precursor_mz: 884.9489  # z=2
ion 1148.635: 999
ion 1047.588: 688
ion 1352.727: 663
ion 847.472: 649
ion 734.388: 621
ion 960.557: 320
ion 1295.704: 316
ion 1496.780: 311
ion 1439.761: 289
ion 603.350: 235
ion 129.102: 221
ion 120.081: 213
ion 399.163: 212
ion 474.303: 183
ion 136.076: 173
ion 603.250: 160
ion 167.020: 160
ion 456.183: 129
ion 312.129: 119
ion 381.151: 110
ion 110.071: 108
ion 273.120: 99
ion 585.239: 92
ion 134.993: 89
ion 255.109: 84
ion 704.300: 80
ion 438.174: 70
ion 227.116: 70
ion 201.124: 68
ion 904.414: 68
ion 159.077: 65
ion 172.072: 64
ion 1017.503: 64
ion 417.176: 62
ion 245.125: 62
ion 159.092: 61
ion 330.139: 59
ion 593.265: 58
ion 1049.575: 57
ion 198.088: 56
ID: GGGTGSGFTSLLMERLSV (firm)
Chemical formula: C75H125N21O26S | Intensity explained: 84% | Backbone bonds with an ion: 12 of 17 | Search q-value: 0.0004 | Precursor neutral mass: 1767.883 Da
Explained peaks:
ion 1148.635: 999 [y10]
ion 1047.588: 688 [y9]
ion 1352.727: 663 [y12]
ion 847.472: 649 [y7]
ion 734.388: 621 [y6]
ion 960.557: 320 [y8]
ion 1295.704: 316 [y11]
ion 1496.780: 311 [y14]
ion 1439.761: 289 [y13]
ion 603.350: 235 [y5]
ion 129.102: 221 [?]
ion 120.081: 213 [imm. F]
ion 399.163: 212 [b6-H2O]
ion 474.303: 183 [y4]
ion 136.076: 173 [?]
ion 603.250: 160 [b8-H2O]
ion 167.020: 160 [?]
ion 456.183: 129 [b7-H2O]
ion 312.129: 119 [b5-H2O]
ion 381.151: 110 [?]
ion 110.071: 108 [?]
ion 273.120: 99 [b4]
ion 585.239: 92 [?]
ion 134.993: 89 [?]
ion 255.109: 84 [b4-H2O]
ion 704.300: 80 [b9-H2O]
ion 438.174: 70 [?]
ion 227.116: 70 [?]
ion 201.124: 68 [internal SL]
ion 904.414: 68 [b11-H2O]
ion 159.077: 65 [internal GT]
ion 172.072: 64 [b3]
ion 1017.503: 64 [b12-H2O]
ion 417.176: 62 [b6]
ion 245.125: 62 [a4]
ion 159.092: 61 [?]
ion 330.139: 59 [b5]
ion 593.265: 58 [?]
ion 1049.575: 57 [?]
ion 198.088: 56 [?]

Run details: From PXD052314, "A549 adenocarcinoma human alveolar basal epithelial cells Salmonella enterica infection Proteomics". The study covers Escherichia coli and Homo sapiens. Recorded for this sample: strain: A549; material: cells. Take into account that no protease digestion was applied to these peptides. The spectra come from Orbitrap Exploris 480, and fragmentation was by HCD.